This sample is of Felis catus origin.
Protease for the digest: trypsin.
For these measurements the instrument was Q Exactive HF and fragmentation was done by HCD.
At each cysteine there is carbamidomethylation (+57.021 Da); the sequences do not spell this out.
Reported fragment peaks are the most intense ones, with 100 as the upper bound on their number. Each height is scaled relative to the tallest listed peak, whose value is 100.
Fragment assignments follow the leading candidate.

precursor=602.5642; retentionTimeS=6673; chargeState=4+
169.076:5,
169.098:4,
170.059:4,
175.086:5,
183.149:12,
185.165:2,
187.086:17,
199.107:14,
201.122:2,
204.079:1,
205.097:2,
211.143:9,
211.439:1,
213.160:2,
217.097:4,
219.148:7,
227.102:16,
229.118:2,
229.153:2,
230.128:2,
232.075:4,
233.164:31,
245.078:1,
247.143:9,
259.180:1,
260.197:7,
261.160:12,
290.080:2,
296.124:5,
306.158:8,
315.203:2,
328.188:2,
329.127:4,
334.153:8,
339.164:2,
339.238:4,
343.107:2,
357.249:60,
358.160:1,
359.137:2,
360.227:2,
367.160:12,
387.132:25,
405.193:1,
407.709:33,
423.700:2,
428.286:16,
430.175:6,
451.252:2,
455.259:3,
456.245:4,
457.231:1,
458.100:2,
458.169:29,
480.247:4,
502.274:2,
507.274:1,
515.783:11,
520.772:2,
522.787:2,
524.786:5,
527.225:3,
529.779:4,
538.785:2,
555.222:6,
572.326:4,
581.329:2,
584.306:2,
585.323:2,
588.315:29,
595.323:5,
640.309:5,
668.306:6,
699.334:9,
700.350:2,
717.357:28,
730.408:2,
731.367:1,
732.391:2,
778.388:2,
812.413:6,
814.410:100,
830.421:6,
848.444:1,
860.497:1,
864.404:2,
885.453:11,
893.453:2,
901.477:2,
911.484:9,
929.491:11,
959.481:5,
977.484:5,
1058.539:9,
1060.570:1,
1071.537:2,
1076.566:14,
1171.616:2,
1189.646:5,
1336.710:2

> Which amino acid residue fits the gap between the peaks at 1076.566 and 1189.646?
The step is 113.080; leucine or isoleucine (L/I) has residue mass 113.084 and matches it.

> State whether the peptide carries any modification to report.
Nope.

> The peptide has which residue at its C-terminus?
Residue: lysine (K).

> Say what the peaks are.
internal-AP 169.10, internal-PL-CO 183.15, internal-LV-CO 185.17, internal-PE-CO 199.11, internal-DL-CO 201.12, internal-CA-CO 204.08, internal-PL 211.14, internal-LV 213.16, internal-VF-CO 219.15, internal-PE 227.10, internal-DL 229.12, internal-CA 232.08, internal-FI-CO 233.16, internal-ED 245.08, internal-VF 247.14, y2 260.20, internal-FI 261.16, internal-EC 290.08, internal-FW-CO 306.16, internal-DLV 328.19, internal-CAP 329.13, internal-FW 334.15, y3-H2O 339.24, y3 357.25, internal-EDL 358.16, internal-LVF 360.23, internal-PEC 387.13, internal-FWA 405.19, y7^2+ 407.71, y4 428.29, b4-H2O 455.26, b4-NH3 456.25, internal-EDLV 457.23, internal-APEC 458.17, b9-H2O^2+ 529.78, b9^2+ 538.79, internal-PECAP 555.22, b5-H2O 584.31, y5 588.32, b10^2+ 595.32, internal-PECAPL 668.31, b6-H2O 699.33, y6 717.36, y12-NH3^2+ 731.37, b7-H2O 812.41, y7 814.41, b7 830.42, y8 885.45, b8-H2O 911.48, b8 929.49, y16-NH3^2+ 959.48, b9-H2O 1058.54, y9 1071.54, b9 1076.57, b10 1189.65, b11 1336.71

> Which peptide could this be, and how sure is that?
1. ESKKEDLVFIFWAPECAPLK [99%]

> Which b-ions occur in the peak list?
b7, b8, b9, b10 and b11.

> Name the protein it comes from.
ADF-H domain-containing protein (MANF, A0ABI7ZQ15), residues 137 to 156.